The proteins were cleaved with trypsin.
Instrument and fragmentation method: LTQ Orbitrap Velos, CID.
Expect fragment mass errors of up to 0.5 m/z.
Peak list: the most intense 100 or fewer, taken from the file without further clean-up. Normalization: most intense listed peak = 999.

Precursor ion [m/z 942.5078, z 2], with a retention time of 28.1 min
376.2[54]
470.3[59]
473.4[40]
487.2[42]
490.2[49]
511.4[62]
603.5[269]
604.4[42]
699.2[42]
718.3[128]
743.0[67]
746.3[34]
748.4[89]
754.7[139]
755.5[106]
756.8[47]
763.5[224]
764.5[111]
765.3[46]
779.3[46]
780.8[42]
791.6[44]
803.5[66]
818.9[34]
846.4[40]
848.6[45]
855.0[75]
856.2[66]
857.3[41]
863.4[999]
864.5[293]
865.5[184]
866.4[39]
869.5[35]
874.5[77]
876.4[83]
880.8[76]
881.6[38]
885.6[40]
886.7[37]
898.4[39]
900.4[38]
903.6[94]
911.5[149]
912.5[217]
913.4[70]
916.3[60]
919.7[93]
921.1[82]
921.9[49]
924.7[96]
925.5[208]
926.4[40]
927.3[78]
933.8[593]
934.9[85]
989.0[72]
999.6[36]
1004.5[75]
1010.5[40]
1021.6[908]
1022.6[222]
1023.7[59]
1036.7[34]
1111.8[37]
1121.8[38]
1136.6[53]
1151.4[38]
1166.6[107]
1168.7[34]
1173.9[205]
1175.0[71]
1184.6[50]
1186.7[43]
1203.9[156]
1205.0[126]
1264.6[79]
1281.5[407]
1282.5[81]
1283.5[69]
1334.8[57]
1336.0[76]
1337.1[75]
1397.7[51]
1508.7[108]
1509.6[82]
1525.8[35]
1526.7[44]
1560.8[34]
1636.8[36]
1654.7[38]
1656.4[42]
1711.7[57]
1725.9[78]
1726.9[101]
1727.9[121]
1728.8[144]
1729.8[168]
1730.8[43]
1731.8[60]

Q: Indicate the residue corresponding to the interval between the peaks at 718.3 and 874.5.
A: That is a gap of 156.2, so it matches arginine (R) (residue mass 156.1).

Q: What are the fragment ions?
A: 376.2 (y1 +K(+229.16)) | 490.2 (y2 +N) | 603.5 (y3 +L) | 718.3 (y4 +D) | 874.5 (y5 +R) | 1021.6 (y6 +F) | 511.4 (y6++) | 1136.6 (y7 +D) | 1397.7 (y9 +FN) | 1525.8 (y10 +Q) | 763.5 (y10++) | 487.2 (b2 +(+229.16)-EQ) | 748.4 (b4 +FN) | 863.4 (b5 +D) | 1010.5 (b6 +F) | 1166.6 (b7 +R) | 1281.5 (b8 +D) | 1508.7 (b10 +LN) | 473.4 (y2-NH3) | 1004.5 (y6-NH3) | 470.3 (b2-NH3) | 846.4 (b5-NH3) | 1264.6 (b8-NH3) | 933.8 (parent-H2O++) | 604.4 (y3 isotope) | 864.5 (b5 isotope) | 1022.6 (y6 isotope) | 1282.5 (b8 isotope) | 1509.6 (b10 isotope)

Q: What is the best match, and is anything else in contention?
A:
#1 (+229.16)-EQFNDFRDLNK(+229.16), probability 0.99

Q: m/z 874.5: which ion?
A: Ion y5 is the peak at m/z 874.5: the last 5 residues (RDLNK), charge 1+.

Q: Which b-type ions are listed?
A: b2, b4, b5, b6, b7, b8 and b10.

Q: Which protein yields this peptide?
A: Reticulocalbin-1 (Rcn1, Q05186), residues 244 to 254.

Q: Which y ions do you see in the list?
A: y1, y2, y3, y4, y5, y6, y7, y9 and y10.